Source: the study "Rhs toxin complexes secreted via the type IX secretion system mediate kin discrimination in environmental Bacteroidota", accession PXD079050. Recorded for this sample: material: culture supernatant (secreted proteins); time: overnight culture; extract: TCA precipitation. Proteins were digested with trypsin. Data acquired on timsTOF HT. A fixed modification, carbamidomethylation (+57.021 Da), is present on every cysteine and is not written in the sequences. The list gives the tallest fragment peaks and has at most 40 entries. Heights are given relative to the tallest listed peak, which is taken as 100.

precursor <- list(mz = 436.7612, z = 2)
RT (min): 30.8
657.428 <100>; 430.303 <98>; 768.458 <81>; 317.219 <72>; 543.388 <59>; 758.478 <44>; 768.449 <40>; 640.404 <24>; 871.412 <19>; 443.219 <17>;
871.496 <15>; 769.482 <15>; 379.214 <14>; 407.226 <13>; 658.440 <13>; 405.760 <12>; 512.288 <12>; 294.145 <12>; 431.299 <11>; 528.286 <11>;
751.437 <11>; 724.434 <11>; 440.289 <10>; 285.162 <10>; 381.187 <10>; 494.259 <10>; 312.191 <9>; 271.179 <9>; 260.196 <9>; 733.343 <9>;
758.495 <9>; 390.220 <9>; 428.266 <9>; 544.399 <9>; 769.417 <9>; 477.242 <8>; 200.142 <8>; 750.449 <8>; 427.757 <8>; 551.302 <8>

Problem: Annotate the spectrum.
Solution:
y2+	260.196
y3+	317.219
y4+	430.303
y5+	543.388
y6+	657.428
y7+	758.478
b4+	443.219
y6-NH3+	640.404
precursor-H2O++	427.757

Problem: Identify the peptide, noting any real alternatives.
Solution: NTNIIGLK (confidence 99%)

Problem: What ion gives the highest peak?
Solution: It is y6+ at m/z 657.428: the last 6 residues (NIIGLK), charge 1+.

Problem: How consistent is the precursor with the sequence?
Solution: The error is -5.6 ppm relative to the theoretical m/z of 436.7636.

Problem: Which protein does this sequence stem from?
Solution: DNA starvation/stationary phase protection protein (D1631_01490, A0A3M7TES5), residues 3 to 10 (not unique: other genes encoding it, 1).

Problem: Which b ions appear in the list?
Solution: b4.